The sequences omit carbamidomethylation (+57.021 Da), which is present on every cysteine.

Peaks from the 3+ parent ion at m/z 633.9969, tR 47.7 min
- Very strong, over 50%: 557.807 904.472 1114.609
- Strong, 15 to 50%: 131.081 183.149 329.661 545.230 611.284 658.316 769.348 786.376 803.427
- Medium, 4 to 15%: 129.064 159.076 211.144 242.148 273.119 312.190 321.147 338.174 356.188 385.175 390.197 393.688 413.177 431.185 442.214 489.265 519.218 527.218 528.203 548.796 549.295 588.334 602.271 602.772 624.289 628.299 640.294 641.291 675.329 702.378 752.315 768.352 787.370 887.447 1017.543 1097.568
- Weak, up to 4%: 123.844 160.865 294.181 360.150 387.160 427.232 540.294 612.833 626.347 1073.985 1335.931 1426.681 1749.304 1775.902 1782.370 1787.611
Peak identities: a2 (131.08), b2 (159.08), internal PI-CO (183.15), internal PI (211.14), internal LQ (242.15), b3 (273.12), internal PIT-H2O (294.18), internal PIT (312.19), b4 (360.15), internal NSAN (387.16), y3 (390.20), b5-H2O (413.18), internal ANLQ (427.23), b5 (431.19), y4 (489.27), b6-H2O (527.22), b6-NH3 (528.20), b6 (545.23), y10-H2O^2 (548.80), y10-NH3^2 (549.30), y10^2 (557.81), y5 (588.33), y11-H2O^2 (612.83), internal PITTNV (626.35), b7-NH3 (641.29), b7 (658.32), y6 (702.38), b8-H2O (768.35), b8-NH3 (769.35), b8 (786.38), y7 (803.43), y8-NH3 (887.45), y8 (904.47), y9 (1017.54), b11 (1097.57), y10 (1114.61)
ID: SANSANLQPITTNVVNEK (near certain)
Modified residues: none
Monoisotopic mass: 1898.9698 Da
Precursor mass error: -0.5 ppm
Intensity explained: 78%
Bonds covered: 14 of 17
Source protein: Pre-mRNA-splicing factor cwf28 (cwf28, O43031)
Residues: 152-169
Protein's organism: Schizosaccharomyces pombe
Order not shown by the fragments: S1-A2, N16-K18

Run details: The biological source of the sample is Schizosaccharomyces pombe. Conditions of this sample: strain: h- cwf28-TAP::KanMX4; genotype: Cwf28 C-terminally TAP-tagged; material: tandem affinity purification eluate from cells; treatment: bait: Cwf28-TAP; medium: YE + 5S, 32 °C; extract: tandem affinity purification, tryptic digest. The proteins had been digested by trypsin. Mass spectrometer: LTQ Orbitrap Elite. Fragmentation method: HCD.